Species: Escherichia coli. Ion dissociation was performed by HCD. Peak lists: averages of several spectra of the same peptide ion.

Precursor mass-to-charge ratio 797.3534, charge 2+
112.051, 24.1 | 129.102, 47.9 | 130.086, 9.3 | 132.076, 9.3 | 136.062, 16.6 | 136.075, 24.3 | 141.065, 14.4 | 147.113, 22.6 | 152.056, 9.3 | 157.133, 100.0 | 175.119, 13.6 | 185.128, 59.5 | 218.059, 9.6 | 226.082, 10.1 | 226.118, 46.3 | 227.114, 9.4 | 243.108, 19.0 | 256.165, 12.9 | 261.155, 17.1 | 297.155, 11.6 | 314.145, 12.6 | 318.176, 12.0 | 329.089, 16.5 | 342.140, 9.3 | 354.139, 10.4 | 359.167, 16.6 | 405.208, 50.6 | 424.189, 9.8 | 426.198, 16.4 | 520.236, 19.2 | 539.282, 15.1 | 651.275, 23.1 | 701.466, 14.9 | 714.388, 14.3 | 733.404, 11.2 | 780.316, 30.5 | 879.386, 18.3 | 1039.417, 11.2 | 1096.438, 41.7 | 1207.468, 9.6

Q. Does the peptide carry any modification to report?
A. Yes, it bears carbamidomethylation on C7.

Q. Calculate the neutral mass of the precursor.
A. A neutral mass of 1592.692 Da follows from (m/z − 1.00728) × 2.

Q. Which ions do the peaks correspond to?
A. y_1-H2O (129.10); y_1-NH3 (130.09); y_1 (147.11); a_2 (157.13); b_2 (185.13); internal-GC[Carbamidomethyl] (218.06); internal-NQ (243.11); b_3 (256.17); y_2 (261.16); internal-ANQ (314.15); y_3 (318.18); y_4 (405.21); y_5 (520.24); y_6 (651.28); y_7 (780.32); y_8 (879.39); y_9 (1039.42); y_10 (1096.44); y_11-NH3 (1207.47)

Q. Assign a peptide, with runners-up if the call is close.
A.
- AIANQGC[Carbamidomethyl]VEMDSGNK (99%)